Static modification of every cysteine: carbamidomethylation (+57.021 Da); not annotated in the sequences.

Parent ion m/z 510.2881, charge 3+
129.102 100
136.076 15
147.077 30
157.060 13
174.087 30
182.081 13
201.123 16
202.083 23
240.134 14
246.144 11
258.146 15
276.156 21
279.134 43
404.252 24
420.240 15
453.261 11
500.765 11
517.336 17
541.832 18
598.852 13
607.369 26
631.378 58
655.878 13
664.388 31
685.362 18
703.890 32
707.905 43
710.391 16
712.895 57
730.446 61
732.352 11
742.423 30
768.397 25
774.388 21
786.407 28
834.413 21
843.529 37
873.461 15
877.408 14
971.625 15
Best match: NSNNQKIVNLKEK
Estimated confidence: 99%
Elemental formula: C64H113N21O22
Calculated mass: 1527.8369 Da
Error: +3.6 ppm
Backbone bonds with an ion: 10 of 12
Protein: Fibrinogen gamma chain (FGG, P02679)
Position in protein: 141-153
Species: Homo sapiens
Measured neutral mass: 1527.842 Da
Fragment ions:
- 129.102: y1-H2O
- 174.087: a2
- 202.083: b2
- 258.146: y2-H2O
- 276.156: y2
- 404.252: y3
- 517.336: y4
- 541.832: y9-NH3^2
- 598.852: y10-NH3^2
- 607.369: y10^2
- 631.378: y5
- 655.878: y11-NH3^2
- 664.388: y11^2
- 707.905: y12^2
- 730.446: y6
- 843.529: y7
- 971.625: y8

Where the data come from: The sample material stems from Homo sapiens. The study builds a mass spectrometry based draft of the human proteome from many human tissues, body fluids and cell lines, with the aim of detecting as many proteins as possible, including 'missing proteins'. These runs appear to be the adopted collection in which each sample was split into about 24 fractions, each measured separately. The fragments were produced by HCD.